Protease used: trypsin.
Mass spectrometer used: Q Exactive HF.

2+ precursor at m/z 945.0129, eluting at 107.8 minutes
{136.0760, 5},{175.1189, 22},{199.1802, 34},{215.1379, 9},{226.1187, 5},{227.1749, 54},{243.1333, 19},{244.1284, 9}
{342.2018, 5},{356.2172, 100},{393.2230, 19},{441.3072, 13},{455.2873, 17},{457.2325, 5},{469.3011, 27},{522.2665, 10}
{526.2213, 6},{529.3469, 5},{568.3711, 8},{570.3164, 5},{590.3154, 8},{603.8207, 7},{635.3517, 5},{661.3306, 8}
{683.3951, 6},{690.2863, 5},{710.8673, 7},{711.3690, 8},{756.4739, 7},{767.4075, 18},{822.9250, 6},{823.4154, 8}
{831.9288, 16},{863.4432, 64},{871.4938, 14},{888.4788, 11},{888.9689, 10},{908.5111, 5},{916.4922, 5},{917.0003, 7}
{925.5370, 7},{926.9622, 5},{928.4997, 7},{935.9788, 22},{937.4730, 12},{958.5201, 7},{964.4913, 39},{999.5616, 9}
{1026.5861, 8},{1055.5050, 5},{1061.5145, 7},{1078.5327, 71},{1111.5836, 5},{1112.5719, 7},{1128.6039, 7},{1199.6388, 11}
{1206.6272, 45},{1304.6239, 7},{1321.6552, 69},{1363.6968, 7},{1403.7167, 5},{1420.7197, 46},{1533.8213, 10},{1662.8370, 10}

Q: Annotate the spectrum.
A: 175.1189 is y1; 393.2230 is y3; 522.2665 is y4; 635.3517 is y5; 863.4432 is y7; 964.4913 is y8; 1078.5327 is y9; 1206.6272 is y10; 603.8207 is y10^2; 1321.6552 is y11; 661.3306 is y11^2; 1420.7197 is y12; 710.8673 is y12^2; 1533.8213 is y13; 767.4075 is y13^2; 1662.8370 is y14; 831.9288 is y14^2; 888.4788 is y15^2; 227.1749 is b2; 356.2172 is b3; 469.3011 is b4; 568.3711 is b5; 683.3951 is b6; 925.5370 is b8; 1026.5861 is b9; 1061.5145 is y9-NH3; 1304.6239 is y11-NH3; 822.9250 is y14-H2O^2; 823.4154 is y14-NH3^2; 908.5111 is b8-NH3; 199.1802 is a2; 441.3072 is a4; 215.1379 is internal LE-CO; 243.1333 is internal LE; 244.1284 is internal DK; 342.2018 is internal EIV; 455.2873 is internal LEIV; 457.2325 is internal EIVD; 711.3690 is y12^2+i

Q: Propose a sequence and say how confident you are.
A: ILEIVDKNTPMLEAFR (firm)

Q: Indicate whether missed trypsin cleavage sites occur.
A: Uncut after K7; total 1.